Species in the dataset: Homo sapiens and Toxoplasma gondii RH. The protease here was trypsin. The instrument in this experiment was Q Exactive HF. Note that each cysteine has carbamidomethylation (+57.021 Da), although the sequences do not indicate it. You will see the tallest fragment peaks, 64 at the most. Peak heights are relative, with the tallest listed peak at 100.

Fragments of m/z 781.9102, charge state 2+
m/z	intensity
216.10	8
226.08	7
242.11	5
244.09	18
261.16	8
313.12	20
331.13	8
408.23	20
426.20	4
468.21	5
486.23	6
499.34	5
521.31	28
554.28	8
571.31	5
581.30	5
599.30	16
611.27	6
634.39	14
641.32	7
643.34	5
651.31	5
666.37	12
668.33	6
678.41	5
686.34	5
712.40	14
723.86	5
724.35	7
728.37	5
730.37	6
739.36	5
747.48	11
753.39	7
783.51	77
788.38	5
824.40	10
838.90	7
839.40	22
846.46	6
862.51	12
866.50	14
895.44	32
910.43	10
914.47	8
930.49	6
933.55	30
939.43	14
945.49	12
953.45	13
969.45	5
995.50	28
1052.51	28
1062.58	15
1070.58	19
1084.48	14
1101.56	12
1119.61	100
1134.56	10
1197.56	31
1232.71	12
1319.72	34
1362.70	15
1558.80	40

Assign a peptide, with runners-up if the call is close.
NESLGEADLLLFNK
Match confidence: near certain

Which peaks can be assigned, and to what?
| m/z | ion |
|---|---|
| 216.10 | a2+ |
| 226.08 | b2-H2O+ |
| 244.09 | b2+ |
| 261.16 | y2+ |
| 313.12 | b3-H2O+ |
| 331.13 | b3+ |
| 408.23 | y3+ |
| 426.20 | b4-H2O+ |
| 521.31 | y4+ |
| 634.39 | y5+ |
| 747.48 | y6+ |
| 862.51 | y7+ |
| 933.55 | y8+ |
| 1062.58 | y9+ |
| 1119.61 | y10+ |
| 1232.71 | y11+ |
| 1319.72 | y12+ |

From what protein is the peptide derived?
glutamate--tRNA ligase (TGVEG_263870, V4YUG0, Toxoplasma gondii), residues 637 to 650; it is shared, with other genes numbering 1.

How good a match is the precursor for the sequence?
The deviation from the calculated m/z of 781.9067 is +4.5 ppm.